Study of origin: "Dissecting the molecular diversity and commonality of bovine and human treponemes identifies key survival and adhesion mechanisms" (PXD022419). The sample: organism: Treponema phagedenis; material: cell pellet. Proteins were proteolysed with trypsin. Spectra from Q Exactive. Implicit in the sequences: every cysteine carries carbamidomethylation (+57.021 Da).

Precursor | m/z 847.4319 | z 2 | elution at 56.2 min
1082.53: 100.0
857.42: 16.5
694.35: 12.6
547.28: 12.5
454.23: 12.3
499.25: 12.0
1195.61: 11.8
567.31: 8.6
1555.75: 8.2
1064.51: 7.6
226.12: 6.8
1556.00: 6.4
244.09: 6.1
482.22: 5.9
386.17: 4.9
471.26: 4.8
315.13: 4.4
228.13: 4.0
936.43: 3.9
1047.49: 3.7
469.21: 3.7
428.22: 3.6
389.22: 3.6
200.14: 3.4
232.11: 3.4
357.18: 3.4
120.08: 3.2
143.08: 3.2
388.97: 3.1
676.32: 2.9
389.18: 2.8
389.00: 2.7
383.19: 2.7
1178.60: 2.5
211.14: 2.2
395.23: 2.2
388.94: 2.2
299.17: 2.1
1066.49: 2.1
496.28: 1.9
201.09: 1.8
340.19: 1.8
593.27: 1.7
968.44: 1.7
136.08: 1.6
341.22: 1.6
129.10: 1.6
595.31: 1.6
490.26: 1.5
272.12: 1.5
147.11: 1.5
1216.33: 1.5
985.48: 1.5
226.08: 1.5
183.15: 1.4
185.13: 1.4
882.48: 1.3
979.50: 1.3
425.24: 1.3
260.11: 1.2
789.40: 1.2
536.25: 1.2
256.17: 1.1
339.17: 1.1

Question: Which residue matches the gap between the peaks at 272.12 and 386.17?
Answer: The residue matching the gap of 114.05 is asparagine (N), residue mass 114.04.

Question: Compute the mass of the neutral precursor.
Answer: 1692.849 Da, obtained as 2 × (m/z − 1.00728).

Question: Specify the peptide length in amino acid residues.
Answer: Its length is 16 residues.

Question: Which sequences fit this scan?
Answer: AAENLLPQYFGTGNAK
Conf.: 99%

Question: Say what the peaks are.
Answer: immonium F at 120.08, y1-H2O at 129.10, immonium Y at 136.08, b2 at 143.08, y1 at 147.11, internal-LP-CO at 183.15, y2-H2O at 200.14, internal-AE at 201.09, internal-LP at 211.14, internal-EN-H2O at 226.08, internal-PQ at 226.12, internal-NL at 228.13, internal-EN at 244.09, b3 at 272.12, internal-AEN at 315.13, internal-ENL-H2O at 339.17, internal-NLL at 341.22, internal-ENL at 357.18, b4 at 386.17, internal-PQY at 389.18, y4 at 389.22, internal-AENL at 428.22, internal-YFGT at 469.21, a5 at 471.26, b5-NH3 at 482.22, y5 at 490.26, b5 at 499.25, internal-PQYF at 536.25, y6 at 547.28, internal-PQYFG at 593.27, b6-NH3 at 595.31, y7 at 694.35, y8 at 857.42, y9-NH3 at 968.44, y9 at 985.48, y10-H2O at 1064.51, y10 at 1082.53, y11-NH3 at 1178.60, y11 at 1195.61

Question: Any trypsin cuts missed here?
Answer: No missed cleavages.

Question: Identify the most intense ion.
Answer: For m/z 1082.53, the assignment is y10: the last 10 residues (PQYFGTGNAK), charge 1+.

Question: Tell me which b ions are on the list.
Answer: b2, b3, b4 and b5.

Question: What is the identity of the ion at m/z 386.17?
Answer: m/z 386.17 is identified as b4, representing the first 4 residues (AAEN), charge 1+.